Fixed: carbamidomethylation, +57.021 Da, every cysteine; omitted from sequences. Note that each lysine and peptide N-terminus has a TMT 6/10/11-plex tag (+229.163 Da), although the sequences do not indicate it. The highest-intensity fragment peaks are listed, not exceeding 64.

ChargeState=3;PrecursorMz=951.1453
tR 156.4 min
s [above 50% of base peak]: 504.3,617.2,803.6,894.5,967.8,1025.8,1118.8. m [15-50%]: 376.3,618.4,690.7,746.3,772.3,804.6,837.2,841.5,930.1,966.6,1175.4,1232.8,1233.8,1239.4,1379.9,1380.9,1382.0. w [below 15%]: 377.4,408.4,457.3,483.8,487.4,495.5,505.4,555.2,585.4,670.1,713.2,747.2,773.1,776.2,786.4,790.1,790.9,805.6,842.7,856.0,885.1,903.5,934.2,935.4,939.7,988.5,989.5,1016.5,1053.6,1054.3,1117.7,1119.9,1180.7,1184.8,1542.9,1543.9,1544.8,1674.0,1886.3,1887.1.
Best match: QVQQQFEDFYEDVYGELQK (0.99)
PTMs: only the fixed ones; Elemental formula: C124[13C]8H193N27[15N]2O41; Precursor mass error: +0.8 ppm; Cleavages seen: 16 of 18; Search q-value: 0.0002; Source protein: Splicing factor U2af 38 kDa subunit (PAPYR_5106, A0ABQ8UJR6); Location: 73-91; Protein's organism: Paratrimastix pyriformis; Observed mass: 2850.414 Da; Residues the ladder does not order: Q1-V2, D12-V13
Peak assignments: 376.3: y1; 504.3: y2; 617.2: y3; 746.3: y4; 803.6: y5; 966.6: y6; 483.8: y6 2+; 1180.7: y8; 457.3: b2; 585.4: b3; 713.2: b4; 841.5: b5; 988.5: b6; 1117.7: b7; 1232.8: b8; 1379.9: b9; 690.7: b9 2+; 1542.9: b10; 772.3: b10 2+; 1053.6: b15 2+; 487.4: y2-NH3; 786.4: y5-NH3; 885.1: b12-H2O 2+; 377.4: y1 iso1; 505.4: y2 iso1; 618.4: y3 iso1; 747.2: y4 iso1; 804.6: y5 iso1; 1233.8: b8 iso1

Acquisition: The sample was obtained from Paratrimastix pyriformis. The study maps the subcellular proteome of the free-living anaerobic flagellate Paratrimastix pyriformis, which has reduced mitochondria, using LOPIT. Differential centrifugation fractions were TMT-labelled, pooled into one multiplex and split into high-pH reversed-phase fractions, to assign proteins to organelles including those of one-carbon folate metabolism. Experimental condition: material: cells; tmt channels: differential centrifugation subcellular fractions (LOPIT). Proteins were proteolysed with trypsin. Recorded with CID fragmentation (instrument: Orbitrap Fusion). Fragment m/z values are accurate only to about 0.5.